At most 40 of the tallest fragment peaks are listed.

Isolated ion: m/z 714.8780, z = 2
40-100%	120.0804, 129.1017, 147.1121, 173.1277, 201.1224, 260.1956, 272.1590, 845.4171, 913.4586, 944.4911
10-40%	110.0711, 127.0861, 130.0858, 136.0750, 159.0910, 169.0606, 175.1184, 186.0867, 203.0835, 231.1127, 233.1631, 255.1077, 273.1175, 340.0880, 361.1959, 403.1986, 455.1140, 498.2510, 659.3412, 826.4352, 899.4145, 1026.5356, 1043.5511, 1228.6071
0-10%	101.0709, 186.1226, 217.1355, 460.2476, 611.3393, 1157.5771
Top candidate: SLAMISNTLHWR (prob. 99%)
Formula: C63H101N19O17S | Calculated monoisotopic mass: 1427.7344 Da | Precursor error: +5.0 ppm | Intensity explained: 49% | Protein match: Csr1 protein (DASC09_027300, A0AAV5QM39) | Location: 198-209 | Measured neutral mass: 1427.741 Da
Annotation: 110.0711 is immonium H, 159.0910 is immonium W, 173.1277 is a2, 175.1184 is y1, 201.1224 is b2, 203.0835 is int(AM), 272.1590 is b3, 361.1959 is y2, 403.1986 is b4, 498.2510 is y3, 611.3393 is y4, 826.4352 is y6, 913.4586 is y7, 1026.5356 is y8, 1157.5771 is y9, 1228.6071 is y10

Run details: The sample was prepared from Saccharomycopsis capsularis. Recorded for this sample: strain: NRRL Y-17639; genotype: tRNA-Leu(CAG) deletion; material: cells; treatment: sporulation condition; medium: YM agar; time: 24 days at 25 °C. Digested with trypsin. Tandem mass spectra were obtained on Q Exactive. The software merged each recognised isotope cluster into one peak at charge 1.